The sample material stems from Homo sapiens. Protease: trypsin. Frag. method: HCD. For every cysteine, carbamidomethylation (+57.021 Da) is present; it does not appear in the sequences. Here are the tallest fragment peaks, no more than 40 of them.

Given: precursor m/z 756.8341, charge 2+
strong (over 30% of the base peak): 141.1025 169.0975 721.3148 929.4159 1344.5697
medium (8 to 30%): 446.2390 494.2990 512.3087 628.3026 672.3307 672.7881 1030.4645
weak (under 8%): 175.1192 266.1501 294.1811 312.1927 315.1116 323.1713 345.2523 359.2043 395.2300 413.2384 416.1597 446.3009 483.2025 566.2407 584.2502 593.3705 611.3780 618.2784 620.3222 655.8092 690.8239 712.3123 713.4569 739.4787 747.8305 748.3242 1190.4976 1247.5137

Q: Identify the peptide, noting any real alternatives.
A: APPGCTPCPESPSR
How sure: confident
Could also be: none

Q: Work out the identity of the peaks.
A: {"a2+": 141.1025, "b2+": 169.0975, "y1+": 175.1192, "b3+": 266.1501, "PGC internal": 315.1116, "b4+": 323.1713, "y3+": 359.2043, "PGCT internal": 416.1597, "y4+": 446.2390, "b5+": 483.2025, "b6-H2O+": 566.2407, "b6+": 584.2502, "y6+": 672.3307, "y12++": 672.7881, "y13-H2O++": 712.3123, "y13++": 721.3148, "precursor-H2O++": 747.8305, "precursor-NH3++": 748.3242, "y8+": 929.4159, "y9+": 1030.4645, "y10+": 1190.4976, "y11+": 1247.5137, "y12+": 1344.5697}

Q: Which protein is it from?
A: Protein LRATD1 (LRATD1, Q96KN4), residues 57 to 70.

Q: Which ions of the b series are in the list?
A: b2, b3, b4, b5 and b6.